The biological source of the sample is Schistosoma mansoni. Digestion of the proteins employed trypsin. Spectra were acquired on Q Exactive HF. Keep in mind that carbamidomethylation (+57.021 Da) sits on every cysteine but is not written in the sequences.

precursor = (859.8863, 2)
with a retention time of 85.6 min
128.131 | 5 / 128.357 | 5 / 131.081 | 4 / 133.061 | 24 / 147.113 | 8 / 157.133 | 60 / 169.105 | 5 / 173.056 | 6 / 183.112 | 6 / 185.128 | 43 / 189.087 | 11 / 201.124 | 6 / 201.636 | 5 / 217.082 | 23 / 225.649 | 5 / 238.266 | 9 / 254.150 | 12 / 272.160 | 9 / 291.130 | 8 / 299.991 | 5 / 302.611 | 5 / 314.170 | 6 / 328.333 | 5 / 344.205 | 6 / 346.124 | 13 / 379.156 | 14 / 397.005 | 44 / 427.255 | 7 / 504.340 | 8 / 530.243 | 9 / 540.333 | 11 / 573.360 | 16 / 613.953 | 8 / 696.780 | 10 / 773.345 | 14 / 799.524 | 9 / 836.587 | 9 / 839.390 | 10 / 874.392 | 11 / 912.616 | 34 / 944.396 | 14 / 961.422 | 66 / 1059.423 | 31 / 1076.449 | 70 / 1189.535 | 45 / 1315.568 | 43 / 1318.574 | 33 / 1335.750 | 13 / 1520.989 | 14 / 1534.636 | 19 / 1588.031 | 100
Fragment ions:
133.06 y1+
291.13 y3+
773.35 y7+
874.39 y8+
961.42 y9+
1076.45 y10+
1189.54 y11+
1318.57 y12+
1534.64 y14+
185.13 b2+
272.16 b3+
530.24 b5+
1315.57 b12+
173.06 y2-NH3+
944.40 y9-NH3+
1059.42 y10-NH3+
254.15 b3-H2O+
157.13 a2+
183.11 internal-LS-H2O
189.09 internal-ST
201.12 internal-LS
217.08 internal-SE
346.12 internal-SEE
Candidate: ALSEELDSTFAELTGN with a sodium ion in place of a proton (+21.982 Da); the site is not settled
Chance of being right: 90%
Observed mass: 1717.758 Da